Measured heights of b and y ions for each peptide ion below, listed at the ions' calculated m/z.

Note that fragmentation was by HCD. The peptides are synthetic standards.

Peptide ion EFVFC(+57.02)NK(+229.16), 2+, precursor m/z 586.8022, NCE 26
(277.1183, 64) "b2"
(376.1867, 29) "b3"
(376.2757, 28) "y1"
(399.2125, 38) "y4++"
(448.7467, 19) "y5++"
(490.3187, 76) "y2"
(650.3493, 91) "y3"
(797.4177, 100) "y4"
(896.4861, 14) "y5"

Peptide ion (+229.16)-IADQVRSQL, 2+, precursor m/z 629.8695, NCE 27
(260.1605, 4) "y2"
(343.2543, 39) "b1"
(347.1925, 5) "y3"
(414.2914, 13) "b2"
(456.7769, 26) "b6++"
(500.2929, 11) "b7++"
(503.2936, 4) "y4"
(529.3184, 100) "b3"
(564.3221, 30) "b8++"
(602.3621, 6) "y5"
(657.3769, 13) "b4"
(730.4206, 56) "y6"
(756.4453, 9) "b5"
(845.4476, 5) "y7"
(916.4847, 19) "y8"

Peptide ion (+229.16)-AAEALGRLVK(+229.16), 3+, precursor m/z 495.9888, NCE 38
(238.1757, 1) "y2++"
(294.7177, 1) "y3++"
(301.2073, 24) "b1"
(372.2444, 18) "b2"
(372.7683, 4) "y4++"
(376.2757, 100) "y1"
(401.2790, 6) "y5++"
(449.7690, 66) "b7++"
(457.8211, 6) "y6++"
(475.3441, 75) "y2"
(493.3396, 81) "y7++"
(501.2870, 66) "b3"
(506.3111, 14) "b8++"
(555.8453, 13) "b9++"
(557.8609, 8) "y8++"
(572.3242, 75) "b4"
(588.4282, 57) "y3"
(593.3795, 28) "y9++"
(685.4082, 20) "b5"
(742.4297, 10) "b6"

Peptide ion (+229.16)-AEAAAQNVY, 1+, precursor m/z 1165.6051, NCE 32
(301.2073, 14) "b1"
(430.2499, 41) "b2"
(501.2870, 55) "b3"
(572.3242, 95) "b4"
(643.3613, 77) "b5"
(771.4199, 68) "b6"
(885.4628, 100) "b7"
(984.5312, 49) "b8"

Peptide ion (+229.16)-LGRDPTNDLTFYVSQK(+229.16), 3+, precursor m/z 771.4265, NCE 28
(278.6920, 2) "b3++"
(296.1868, 3) "y3++"
(336.2055, 55) "b4++"
(343.2543, 3) "b1"
(345.7210, 3) "y4++"
(376.2757, 24) "y1"
(427.2527, 4) "y5++"
(435.2558, 1) "b6++"
(492.2772, 5) "b7++"
(500.7869, 4) "y6++"
(504.3343, 21) "y2"
(549.7907, 100) "b8++"
(551.3107, 2) "y7++"
(591.3663, 84) "y3"
(606.3327, 25) "b9++"
(656.8566, 38) "b10++"
(671.4038, 9) "b4"
(690.4348, 42) "y4"
(722.3877, 3) "y10++"
(730.3907, 51) "b11++"
(811.9224, 58) "b12++"
(821.4379, 3) "y12++"
(853.4981, 21) "y5"
(861.4567, 39) "b13++"
(904.9727, 8) "b14++"
(969.0020, 4) "b15++"
(985.5127, 2) "y15++"
(1000.5665, 8) "y6"
(1098.5741, 2) "b8"
(1101.6141, 5) "y7"
(1211.6582, 2) "b9"
(1214.6982, 9) "y8"
(1312.7058, 2) "b10"

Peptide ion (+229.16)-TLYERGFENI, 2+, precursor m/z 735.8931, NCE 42
(132.1019, 8) "y1"
(246.1448, 11) "y2"
(331.2179, 59) "b1"
(444.3019, 68) "b2"
(446.7581, 21) "b5++"
(475.2689, 5) "b6++"
(548.8030, 6) "b7++"
(579.2773, 4) "y5"
(607.3653, 62) "b3"
(613.3243, 32) "b8++"
(670.3458, 9) "b9++"
(735.3784, 38) "y6"
(736.4079, 100) "b4"
(864.4210, 5) "y7"
(1027.4844, 19) "y8"
(1140.5684, 14) "y9"

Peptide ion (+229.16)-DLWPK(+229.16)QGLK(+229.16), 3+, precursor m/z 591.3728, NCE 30
(345.1971, 35) "b1"
(376.2757, 19) "y1"
(458.2812, 19) "b2"
(546.3813, 15) "y3"
(549.8392, 23) "b5++"
(564.8789, 100) "y6++"
(613.8685, 19) "b6++"
(642.3793, 8) "b7++"
(644.3605, 31) "b3"
(657.9185, 23) "y7++"
(674.4398, 8) "y4"
(698.9213, 12) "b8++"
(714.4606, 27) "y8++"